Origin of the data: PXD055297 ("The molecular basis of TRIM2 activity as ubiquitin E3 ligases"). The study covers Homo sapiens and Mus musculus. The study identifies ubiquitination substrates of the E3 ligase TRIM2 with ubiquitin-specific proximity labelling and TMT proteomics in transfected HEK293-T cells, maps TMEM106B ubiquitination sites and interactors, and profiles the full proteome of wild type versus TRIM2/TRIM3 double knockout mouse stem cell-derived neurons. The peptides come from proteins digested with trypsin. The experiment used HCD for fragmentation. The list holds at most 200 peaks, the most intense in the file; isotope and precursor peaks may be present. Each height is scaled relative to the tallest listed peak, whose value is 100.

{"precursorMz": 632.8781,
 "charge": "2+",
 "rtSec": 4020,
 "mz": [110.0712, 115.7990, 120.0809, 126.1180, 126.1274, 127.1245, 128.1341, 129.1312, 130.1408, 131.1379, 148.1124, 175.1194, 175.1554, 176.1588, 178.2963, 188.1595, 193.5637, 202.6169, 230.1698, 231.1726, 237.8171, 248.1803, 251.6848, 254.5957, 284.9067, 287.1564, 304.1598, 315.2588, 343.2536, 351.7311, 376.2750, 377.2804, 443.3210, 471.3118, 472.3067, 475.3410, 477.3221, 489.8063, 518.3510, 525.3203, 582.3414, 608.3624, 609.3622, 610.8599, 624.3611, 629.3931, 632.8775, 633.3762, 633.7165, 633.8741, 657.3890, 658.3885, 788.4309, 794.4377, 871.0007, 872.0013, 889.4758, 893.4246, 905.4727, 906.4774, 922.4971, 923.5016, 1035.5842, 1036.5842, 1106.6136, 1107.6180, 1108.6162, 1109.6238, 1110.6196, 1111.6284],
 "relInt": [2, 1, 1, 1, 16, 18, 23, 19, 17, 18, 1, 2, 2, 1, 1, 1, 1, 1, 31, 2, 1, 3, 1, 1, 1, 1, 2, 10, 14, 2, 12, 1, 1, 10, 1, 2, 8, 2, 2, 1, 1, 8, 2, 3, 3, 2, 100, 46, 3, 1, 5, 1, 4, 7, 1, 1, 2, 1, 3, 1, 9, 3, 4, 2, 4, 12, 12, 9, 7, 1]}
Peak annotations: 376.2750 y1 +K[+229.1629], 477.3221 y2 +T, 794.4377 y5 +ETS, 922.4971 y6 +Q, 343.2536 b1 +[+229.1629]-L, 471.3118 b2 +Q, 788.4309 b5 +ETS, 889.4758 b6 +T, 905.4727 y6-NH3, 582.3414 b3-H2O, 315.2588 a1, 443.3210 a2, 624.3611 p-NH3 2+, 632.8775 p 2+, 230.1698 whole tag, 126.1180 reporter ion, 126.1274 reporter ion, 127.1245 reporter ion, 128.1341 reporter ion, 129.1312 reporter ion, 130.1408 reporter ion, 131.1379 reporter ion, 231.1726 whole tag 13C, 377.2804 y1 13C, 633.3762 p 2+ 13C, 633.8741 p 2+ 13C2, 906.4774 y6-NH3 13C, 923.5016 y6 13C
Best candidate: [+229.1629]-LQETSTK[+229.1629]
Confidence: 75%
Other candidates: anything else [25%]
Precursor neutral mass: 1263.742 Da